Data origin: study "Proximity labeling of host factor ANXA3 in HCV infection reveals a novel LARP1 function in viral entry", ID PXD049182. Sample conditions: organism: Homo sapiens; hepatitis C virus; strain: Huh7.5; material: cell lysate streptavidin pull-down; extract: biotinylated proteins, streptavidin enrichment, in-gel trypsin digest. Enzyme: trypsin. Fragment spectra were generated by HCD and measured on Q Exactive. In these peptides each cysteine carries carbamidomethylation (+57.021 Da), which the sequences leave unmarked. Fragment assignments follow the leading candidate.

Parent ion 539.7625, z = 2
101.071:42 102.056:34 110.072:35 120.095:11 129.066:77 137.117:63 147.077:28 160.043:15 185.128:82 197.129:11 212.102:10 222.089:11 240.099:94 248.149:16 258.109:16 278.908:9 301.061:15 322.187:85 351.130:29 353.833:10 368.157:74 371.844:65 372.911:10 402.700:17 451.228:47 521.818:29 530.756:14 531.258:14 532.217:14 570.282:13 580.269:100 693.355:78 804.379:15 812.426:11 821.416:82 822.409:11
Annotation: y1 +R[+10.0083] (185.128), y2 +H (322.187), y3 +E (451.228), y4 +E (580.269), y5 +I (693.355), y6 +Q (821.416), b2 +EQ (258.109), y6-NH3 (804.379), y6-NH3(2+) (402.700), b2-H2O (240.099), b3-H2O (368.157), a1 (102.056), prec-H2O(2+) (530.756), imm Q (101.071), imm H (110.072), prec-H2O(2+) isotope (531.258)
Proposed peptide: EQQIEEHR[+10.0083] (99%)
Chemical formula: C37[13C]6H69N11[15N]4O17; Calculated monoisotopic mass: 1077.5079 Da; Precursor mass error: +2.4 ppm; Intensity explained: 64%; Source protein: Drebrin (DBN1, Q16643); Measured neutral mass: 1077.510 Da